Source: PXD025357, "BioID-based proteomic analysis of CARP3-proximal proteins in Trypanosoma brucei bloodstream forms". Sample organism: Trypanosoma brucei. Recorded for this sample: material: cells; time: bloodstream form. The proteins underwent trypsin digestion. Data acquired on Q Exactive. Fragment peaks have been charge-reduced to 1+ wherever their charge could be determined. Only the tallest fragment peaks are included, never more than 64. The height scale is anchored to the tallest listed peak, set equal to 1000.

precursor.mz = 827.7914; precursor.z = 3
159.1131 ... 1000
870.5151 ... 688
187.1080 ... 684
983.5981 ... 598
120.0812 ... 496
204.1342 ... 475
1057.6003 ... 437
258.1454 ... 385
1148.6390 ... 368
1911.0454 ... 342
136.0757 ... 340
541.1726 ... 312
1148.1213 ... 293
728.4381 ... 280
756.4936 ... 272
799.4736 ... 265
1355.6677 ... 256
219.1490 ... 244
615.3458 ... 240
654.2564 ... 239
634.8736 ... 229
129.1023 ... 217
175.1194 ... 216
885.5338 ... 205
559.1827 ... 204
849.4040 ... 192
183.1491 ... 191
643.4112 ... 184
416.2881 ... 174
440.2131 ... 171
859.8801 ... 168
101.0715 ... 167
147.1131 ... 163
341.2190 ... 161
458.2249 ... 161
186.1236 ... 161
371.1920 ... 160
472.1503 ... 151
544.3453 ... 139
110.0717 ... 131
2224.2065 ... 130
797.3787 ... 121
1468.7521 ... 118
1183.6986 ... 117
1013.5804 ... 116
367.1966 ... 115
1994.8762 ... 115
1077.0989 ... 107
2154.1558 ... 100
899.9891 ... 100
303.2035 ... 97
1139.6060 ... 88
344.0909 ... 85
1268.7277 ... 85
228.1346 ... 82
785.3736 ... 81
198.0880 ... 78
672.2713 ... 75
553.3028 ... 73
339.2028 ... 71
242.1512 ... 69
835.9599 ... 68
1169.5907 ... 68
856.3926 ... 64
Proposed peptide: SVAAEILQREEELQEIVQLVGK (confidence 99%)
Calculated monoisotopic mass: 2480.3486 Da
Mass error: +1.5 ppm
Explained intensity: 48%
Measured neutral mass: 2480.352 Da
Order not shown by the fragments: S1-V2, L7-E12
Fragment ions:
  101.07 immonium Q
  129.10 y1-18
  147.11 y1
  159.11 a2
  186.12 y2-18
  187.11 b2
  204.13 y2
  228.13 int(VQ)
  242.15 int(LQ)
  258.15 b3
  303.20 y3
  341.22 int(IVQ)
  371.19 int(ELQ)
  416.29 y4
  440.21 b5-18
  458.22 b5
  544.35 y5
  553.30 b6-18
  643.41 y6
  756.49 y7
  885.53 y8
  1013.58 y9
  1077.10 y18(2+)
  1139.61 b20(2+)
  1148.12 y20(2+)
  1355.67 b12
  1468.75 b13
  1911.05 y16
  2224.21 y19